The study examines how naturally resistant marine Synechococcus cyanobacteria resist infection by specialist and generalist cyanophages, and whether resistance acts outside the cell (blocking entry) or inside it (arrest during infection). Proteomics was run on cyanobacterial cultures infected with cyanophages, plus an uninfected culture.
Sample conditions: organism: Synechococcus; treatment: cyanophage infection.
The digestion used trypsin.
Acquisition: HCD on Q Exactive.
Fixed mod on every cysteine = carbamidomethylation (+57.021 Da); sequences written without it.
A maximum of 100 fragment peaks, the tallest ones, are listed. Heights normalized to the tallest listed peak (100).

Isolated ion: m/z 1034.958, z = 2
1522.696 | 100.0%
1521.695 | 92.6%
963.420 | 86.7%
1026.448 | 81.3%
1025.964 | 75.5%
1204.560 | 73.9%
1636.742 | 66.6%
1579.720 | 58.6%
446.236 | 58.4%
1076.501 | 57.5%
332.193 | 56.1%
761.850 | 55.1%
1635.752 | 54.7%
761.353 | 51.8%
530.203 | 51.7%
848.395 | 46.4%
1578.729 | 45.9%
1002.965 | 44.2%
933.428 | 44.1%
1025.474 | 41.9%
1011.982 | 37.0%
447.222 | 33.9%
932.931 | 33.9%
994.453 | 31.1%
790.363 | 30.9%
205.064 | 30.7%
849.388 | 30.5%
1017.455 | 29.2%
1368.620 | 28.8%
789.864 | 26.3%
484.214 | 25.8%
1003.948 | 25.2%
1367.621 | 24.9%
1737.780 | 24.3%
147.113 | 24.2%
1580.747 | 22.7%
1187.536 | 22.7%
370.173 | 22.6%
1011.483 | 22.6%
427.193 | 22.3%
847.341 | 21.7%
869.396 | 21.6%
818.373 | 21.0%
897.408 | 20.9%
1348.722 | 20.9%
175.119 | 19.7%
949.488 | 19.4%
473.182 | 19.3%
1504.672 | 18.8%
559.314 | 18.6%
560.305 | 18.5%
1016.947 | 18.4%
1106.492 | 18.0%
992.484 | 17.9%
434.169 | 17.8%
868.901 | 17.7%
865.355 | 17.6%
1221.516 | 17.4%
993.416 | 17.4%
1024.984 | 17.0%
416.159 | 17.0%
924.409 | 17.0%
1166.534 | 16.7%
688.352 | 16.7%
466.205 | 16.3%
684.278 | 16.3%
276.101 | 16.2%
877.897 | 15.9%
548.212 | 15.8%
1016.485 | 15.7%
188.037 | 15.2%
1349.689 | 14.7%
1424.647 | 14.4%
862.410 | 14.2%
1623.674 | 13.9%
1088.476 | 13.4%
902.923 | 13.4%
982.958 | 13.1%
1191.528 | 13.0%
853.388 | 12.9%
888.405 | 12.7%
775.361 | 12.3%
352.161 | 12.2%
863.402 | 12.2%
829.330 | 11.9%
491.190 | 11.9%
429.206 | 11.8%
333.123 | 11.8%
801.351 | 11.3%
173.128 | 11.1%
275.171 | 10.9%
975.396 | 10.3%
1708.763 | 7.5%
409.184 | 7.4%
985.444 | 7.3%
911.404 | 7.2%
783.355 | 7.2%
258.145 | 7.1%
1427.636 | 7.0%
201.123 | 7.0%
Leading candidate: GM[Oxidation]AGTGGPGYQIDCEINGQK
Est. probability: 99%
PTMs: oxidation on M2 | Molecular formula: C84H133N25O32S2 | Calculated monoisotopic mass: 2067.8990 Da | Share of listed intensity explained: 72% | Bonds covered: 18 of 19 | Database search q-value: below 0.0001 | Residues whose order the peaks leave open: G1-M2
Peak annotations:
y1: 147.113
b2: 205.064
y2-NH3: 258.145
y2: 275.171
b3: 276.101
y3: 332.193
b4: 333.123
b5-CH4SO: 370.173
b5-H2O: 416.159
b6-CH4SO: 427.193
y4-NH3: 429.206
b5: 434.169
y4: 446.236
b6-H2O: 473.182
b7-CH4SO: 484.214
b6: 491.190
b7-H2O: 530.203
b7: 548.212
y5: 559.314
b9-H2O: 684.278
y6: 688.352
y13++: 761.353
y13++ isotope: 761.850
y14++: 789.864
y14++ isotope: 790.363
b10-CH4SO: 801.351
y15++: 818.373
b10-H2O: 847.341
y7: 848.395
b10: 865.355
y16++: 868.901
y16++ isotope: 869.396
y17-H2O++: 888.405
y17++: 897.408
y18-NH3++: 924.409
y18++: 932.931
y18++ isotope: 933.428
y8: 963.420
b11-H2O: 975.396
b11: 993.416
p-H2O++: 1025.964
p-NH3++: 1026.448
y9: 1076.501
b12-H2O: 1088.476
b12: 1106.492
y10-NH3: 1187.536
y10: 1204.560
b13: 1221.516
y11: 1367.621
y11 isotope: 1368.620
y12: 1424.647
y13-NH3: 1504.672
y13: 1521.695
y13 isotope: 1522.696
y14: 1578.729
y14 isotope: 1579.720
b16: 1623.674
y15: 1635.752
y15 isotope: 1636.742